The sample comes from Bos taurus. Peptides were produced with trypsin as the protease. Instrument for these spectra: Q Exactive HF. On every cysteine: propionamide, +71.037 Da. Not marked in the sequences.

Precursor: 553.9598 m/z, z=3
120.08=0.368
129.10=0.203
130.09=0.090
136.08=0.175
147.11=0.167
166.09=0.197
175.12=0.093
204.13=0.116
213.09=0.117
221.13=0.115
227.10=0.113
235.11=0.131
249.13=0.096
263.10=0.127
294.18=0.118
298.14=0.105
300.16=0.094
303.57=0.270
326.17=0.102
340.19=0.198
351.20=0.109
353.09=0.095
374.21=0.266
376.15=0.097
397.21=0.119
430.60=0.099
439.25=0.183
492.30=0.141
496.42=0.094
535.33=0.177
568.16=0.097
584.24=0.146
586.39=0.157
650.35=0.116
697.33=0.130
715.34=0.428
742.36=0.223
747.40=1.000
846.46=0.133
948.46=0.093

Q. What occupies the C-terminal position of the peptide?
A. K, that is, lysine.

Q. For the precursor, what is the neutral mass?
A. Taking the proton mass 1.00728 off the m/z and then multiplying by 3 gives 1658.858 Da.

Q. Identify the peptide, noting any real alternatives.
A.
* EM(ox)VPELVVPDLAGFK	99%

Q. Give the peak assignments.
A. imm. F 120.08, y1-H2O 129.10, y1-NH3 130.09, y1 147.11, b2-CH4SO 213.09, PE internal 227.10, y2 294.18, DLA internal 300.16, VPE internal 326.17, PEL internal 340.19, y3 351.20, y7^2 374.21, b3 376.15, PDLA internal 397.21, VPEL internal 439.25, y5 535.33, b5-H2O 584.24, y6 650.35, b6-H2O 697.33, b6 715.34, y7 747.40, y8 846.46

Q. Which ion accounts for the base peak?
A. m/z 747.40 is y7: the last 7 residues (PDLAGFK), charge 1+.

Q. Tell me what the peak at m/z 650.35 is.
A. The ion y6 gives the peak at m/z 650.35; it corresponds to the last 6 residues (DLAGFK), charge 1+.

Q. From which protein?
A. MRPL41 protein (MRPL41, A5PJ71), residues 53 to 67.